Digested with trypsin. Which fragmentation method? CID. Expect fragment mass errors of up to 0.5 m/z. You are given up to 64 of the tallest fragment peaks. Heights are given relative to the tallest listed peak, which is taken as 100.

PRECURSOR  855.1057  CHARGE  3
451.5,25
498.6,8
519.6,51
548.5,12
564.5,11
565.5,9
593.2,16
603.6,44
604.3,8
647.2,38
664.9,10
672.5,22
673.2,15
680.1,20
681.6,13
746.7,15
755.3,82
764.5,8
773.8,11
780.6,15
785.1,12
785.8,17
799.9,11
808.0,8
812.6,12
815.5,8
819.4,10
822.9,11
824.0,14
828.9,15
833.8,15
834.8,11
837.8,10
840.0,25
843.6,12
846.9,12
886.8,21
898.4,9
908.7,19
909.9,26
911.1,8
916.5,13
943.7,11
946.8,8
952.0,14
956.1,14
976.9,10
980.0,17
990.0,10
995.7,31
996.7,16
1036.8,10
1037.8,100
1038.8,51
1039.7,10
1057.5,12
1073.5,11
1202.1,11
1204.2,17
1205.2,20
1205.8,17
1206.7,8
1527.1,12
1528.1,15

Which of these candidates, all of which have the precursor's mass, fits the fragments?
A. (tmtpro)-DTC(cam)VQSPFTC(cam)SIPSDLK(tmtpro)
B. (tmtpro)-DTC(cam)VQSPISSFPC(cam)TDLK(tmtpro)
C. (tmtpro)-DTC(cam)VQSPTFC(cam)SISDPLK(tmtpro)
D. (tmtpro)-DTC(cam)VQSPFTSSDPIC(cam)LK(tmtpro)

Select B ((tmtpro)-DTC(cam)VQSPISSFPC(cam)TDLK(tmtpro)). The counts of b and y ions that match are 9 for A, 14 for B, 9 for C and 9 for D.

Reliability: very high, 99%
What each peak is:
451.5  y(1)+
498.6  b(6)++
519.6  y(6)++
564.5  y(2)+
593.2  y(7)++
603.6  b(8)++
647.2  b(9)++
680.1  y(9)++
681.6  b(10)-H2O++ or b(3)+
755.3  b(11)-H2O++
780.6  b(4)+ or y(4)+
785.1  y(11)++
812.6  b(12)++
828.9  y(12)++
908.7  b(5)+
995.7  b(6)+
996.7  b(6)+ M+1
1037.8  y(6)+
1038.8  y(6)+ M+1
1057.5  b(16)++
1205.8  b(8)+
1206.7  b(8)+ M+1